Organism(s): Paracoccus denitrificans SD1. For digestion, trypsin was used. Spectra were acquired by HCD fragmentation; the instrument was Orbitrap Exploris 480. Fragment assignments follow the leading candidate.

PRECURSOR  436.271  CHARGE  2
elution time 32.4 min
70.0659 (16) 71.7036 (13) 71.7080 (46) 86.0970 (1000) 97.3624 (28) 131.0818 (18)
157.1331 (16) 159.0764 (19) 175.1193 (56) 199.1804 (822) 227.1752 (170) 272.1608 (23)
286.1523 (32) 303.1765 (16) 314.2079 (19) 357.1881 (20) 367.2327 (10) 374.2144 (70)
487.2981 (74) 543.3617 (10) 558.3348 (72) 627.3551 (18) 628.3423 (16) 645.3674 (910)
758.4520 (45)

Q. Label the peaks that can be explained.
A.
- 175.1193: y1 +R
- 303.1765: y2 +Q
- 374.2144: y3 +A
- 487.2981: y4 +L
- 558.3348: y5 +A
- 645.3674: y6 +S
- 758.4520: y7 +I
- 227.1752: b2 +LI
- 314.2079: b3 +S
- 286.1523: y2-NH3
- 357.1881: y3-NH3
- 627.3551: y6-H2O
- 628.3423: y6-NH3
- 367.2327: b4-H2O
- 199.1804: a2
- 131.0818: int. SA-CO
- 159.0764: int. SA
- 272.1608: int. ISA
- 86.0970: imm. L/I

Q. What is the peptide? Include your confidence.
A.
1. LISALAQR [0.99]